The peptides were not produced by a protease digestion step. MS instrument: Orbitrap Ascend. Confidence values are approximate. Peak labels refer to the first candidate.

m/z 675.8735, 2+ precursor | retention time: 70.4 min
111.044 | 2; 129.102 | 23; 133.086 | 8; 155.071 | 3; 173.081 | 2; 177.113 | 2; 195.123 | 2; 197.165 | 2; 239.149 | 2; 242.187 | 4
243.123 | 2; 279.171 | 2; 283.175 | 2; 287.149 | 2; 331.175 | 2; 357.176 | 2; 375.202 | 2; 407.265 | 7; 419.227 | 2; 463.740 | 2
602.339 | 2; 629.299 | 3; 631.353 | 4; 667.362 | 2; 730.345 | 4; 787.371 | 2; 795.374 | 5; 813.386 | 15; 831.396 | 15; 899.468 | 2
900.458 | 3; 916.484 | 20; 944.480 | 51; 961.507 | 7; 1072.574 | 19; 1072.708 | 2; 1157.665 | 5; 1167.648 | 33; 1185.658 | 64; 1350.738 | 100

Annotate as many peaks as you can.
* 1350.738 = precursor
* 1185.658 = b10
* 944.480 = b8
* 1167.648 = b10-H2O
* 916.484 = a8
* 1072.574 = b9
* 831.396 = b7
* 813.386 = b7-H2O
* 407.265 = y3
* 1157.665 = a10
* 730.345 = b6
* 242.187 = int(IK)
* 629.299 = b5
* 279.171 = y2
* 463.740 = b8-H2O²⁺
* 667.362 = precursor-NH3²⁺

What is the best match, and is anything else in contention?
RENTQTTIKLF
Estimated probability: 0.99
Competing matches: none close

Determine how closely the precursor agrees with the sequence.
The error is +1.6 ppm, given a calculated m/z of 675.8724.

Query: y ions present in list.
y2 and y3.

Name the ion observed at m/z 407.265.
m/z 407.265, ion y3, the last 3 residues (KLF), charge 1+.

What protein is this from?
Heterogeneous nuclear ribonucleoprotein K (HNRNPK, P61978), residues 171 to 181.